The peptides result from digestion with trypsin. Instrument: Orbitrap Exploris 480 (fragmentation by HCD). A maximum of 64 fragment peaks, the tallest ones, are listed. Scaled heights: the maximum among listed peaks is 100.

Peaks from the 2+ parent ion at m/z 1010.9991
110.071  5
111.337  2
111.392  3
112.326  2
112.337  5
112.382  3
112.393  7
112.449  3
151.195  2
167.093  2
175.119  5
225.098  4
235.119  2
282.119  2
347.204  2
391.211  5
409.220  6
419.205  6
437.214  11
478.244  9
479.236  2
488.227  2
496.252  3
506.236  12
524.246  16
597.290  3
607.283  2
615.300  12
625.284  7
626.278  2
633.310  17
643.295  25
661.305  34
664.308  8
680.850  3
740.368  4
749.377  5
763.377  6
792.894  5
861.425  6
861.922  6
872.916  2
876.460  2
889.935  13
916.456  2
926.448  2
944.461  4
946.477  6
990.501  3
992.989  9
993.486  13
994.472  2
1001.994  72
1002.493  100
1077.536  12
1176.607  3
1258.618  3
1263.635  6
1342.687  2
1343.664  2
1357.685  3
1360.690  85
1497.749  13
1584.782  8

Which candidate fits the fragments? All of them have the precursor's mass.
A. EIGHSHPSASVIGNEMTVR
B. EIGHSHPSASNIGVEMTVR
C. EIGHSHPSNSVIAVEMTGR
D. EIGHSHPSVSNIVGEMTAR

D fits best. Matches (b and y ions) = 15 for A, 15 for B, 18 for C and 26 for D.

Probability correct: 99%
Labelled peaks:
175.119: y_1 +R
347.204: y_3 +TA
478.244: y_4 +M
607.283: y_5 +E
664.308: y_6 +G
763.377: y_7 +V
876.460: y_8 +I
990.501: y_9 +N
1077.536: y_10 +S
1176.607: y_11 +V
1263.635: y_12 +S
1360.690: y_13 +P
680.850: y_13²⁺
1497.749: y_14 +H
749.377: y_14²⁺
1584.782: y_15 +S
792.894: y_15²⁺
861.425: y_16²⁺ +H
889.935: y_17²⁺ +G
946.477: y_18²⁺ +I
437.214: b_4
524.246: b_5 +S
661.305: b_6 +H
944.461: b_9 +PSV
1258.618: b_12 +SNI
1357.685: b_13 +V
1342.687: y_13-H2O
1343.664: y_13-NH3
740.368: y_14-H2O²⁺
419.205: b_4-H2O
506.236: b_5-H2O
643.295: b_6-H2O
926.448: b_9-H2O
409.220: a_4
496.252: a_5
633.310: a_6
1001.994: prec-H2O²⁺
1002.493: prec-NH3²⁺
225.098: int. HS
235.119: int. HP
282.119: int. GHS
110.071: imm H
861.922: y_16²⁺ M+1